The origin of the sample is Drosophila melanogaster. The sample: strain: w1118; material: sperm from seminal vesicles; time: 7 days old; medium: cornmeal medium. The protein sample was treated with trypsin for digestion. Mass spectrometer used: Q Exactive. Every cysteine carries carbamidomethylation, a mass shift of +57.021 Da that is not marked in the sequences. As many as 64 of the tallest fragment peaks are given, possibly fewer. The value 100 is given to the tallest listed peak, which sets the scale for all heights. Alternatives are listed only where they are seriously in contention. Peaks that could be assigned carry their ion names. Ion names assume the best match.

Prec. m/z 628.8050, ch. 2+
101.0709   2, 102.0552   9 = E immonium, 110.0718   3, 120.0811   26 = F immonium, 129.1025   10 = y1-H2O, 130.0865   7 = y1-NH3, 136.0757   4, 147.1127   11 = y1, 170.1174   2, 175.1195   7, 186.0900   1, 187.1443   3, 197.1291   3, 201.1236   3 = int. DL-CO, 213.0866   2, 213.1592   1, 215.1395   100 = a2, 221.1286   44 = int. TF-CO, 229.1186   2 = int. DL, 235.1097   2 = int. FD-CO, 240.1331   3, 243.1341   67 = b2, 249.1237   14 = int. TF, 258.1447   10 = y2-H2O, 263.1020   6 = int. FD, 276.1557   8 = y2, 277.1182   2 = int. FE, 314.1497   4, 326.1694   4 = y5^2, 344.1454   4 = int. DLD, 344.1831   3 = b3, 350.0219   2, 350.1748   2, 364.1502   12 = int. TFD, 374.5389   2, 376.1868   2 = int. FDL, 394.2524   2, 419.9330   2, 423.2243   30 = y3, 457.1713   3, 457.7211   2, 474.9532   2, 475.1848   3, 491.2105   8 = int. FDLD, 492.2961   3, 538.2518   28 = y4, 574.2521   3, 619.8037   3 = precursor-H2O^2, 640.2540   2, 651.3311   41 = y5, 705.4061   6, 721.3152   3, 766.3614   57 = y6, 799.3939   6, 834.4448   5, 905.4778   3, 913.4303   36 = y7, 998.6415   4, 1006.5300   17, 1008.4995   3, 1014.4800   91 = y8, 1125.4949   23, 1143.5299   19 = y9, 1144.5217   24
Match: IETFDLDFEK, almost certain
Elemental formula: C58H85N11O20 | Theoretical neutral mass: 1255.5972 Da | Explained intensity: 81% | Bond coverage: 9 of 9 | Protein: Male fertility factor kl3 (kl-3, A8Y5B7) | Organism: Drosophila melanogaster | Observed mass: 1255.595 Da